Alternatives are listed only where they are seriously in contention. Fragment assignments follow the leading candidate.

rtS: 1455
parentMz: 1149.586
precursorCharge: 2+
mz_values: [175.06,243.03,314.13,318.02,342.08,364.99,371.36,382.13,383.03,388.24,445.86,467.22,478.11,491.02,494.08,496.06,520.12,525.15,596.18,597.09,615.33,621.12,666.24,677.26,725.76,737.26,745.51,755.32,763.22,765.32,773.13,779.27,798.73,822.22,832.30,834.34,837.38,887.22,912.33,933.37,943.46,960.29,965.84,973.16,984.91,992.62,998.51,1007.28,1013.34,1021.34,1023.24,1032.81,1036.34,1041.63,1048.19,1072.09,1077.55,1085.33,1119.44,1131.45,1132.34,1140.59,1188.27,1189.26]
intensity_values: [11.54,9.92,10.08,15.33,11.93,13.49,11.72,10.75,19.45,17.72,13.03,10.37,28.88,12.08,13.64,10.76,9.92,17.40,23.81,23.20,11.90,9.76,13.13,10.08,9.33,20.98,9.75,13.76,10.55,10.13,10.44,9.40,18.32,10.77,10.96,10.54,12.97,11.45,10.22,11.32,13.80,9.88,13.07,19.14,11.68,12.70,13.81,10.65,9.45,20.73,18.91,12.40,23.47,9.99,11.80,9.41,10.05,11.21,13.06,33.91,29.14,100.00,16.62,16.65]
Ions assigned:
mz,ion
388.24,y3+ +QLK
525.15,y4+ +H
596.18,y5+ +A
837.38,y7+ +QI
763.22,y14++
798.73,y15++ +A
314.13,b3+ +EPS
615.33,b6+ +SLT
773.13,b8+ +SA
973.16,b10+ +LS
243.03,y2-NH3+
383.03,b4-H2O+
496.06,b5-H2O+
755.32,b8-H2O+
1036.34,y9+ or y20++
1140.59,prec-H2O++
What it could be: {"EPSSLTSALSSSDAQQIAHQLK": "confident, 99%"}
Modifications: none
Formula: C96H160N28O37
Calculated mass: 2297.1499 Da
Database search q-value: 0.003
From protein: Regulatory protein zeste (prod, Q7JNE1)
Position in protein: 294-315
Order not fixed by the main ion series: E1-S3, S4-T6, L9-S10, S11-Q15, Q16-I17, Q20-K22

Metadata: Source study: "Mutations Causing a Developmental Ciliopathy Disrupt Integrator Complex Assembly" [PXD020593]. Species in the dataset: Drosophila melanogaster and Homo sapiens. The sample: strain: S2. Cleavage enzyme: trypsin. Measurements were performed with Orbitrap Fusion as the instrument. The fragment scans are low resolution (about ±0.5 m/z).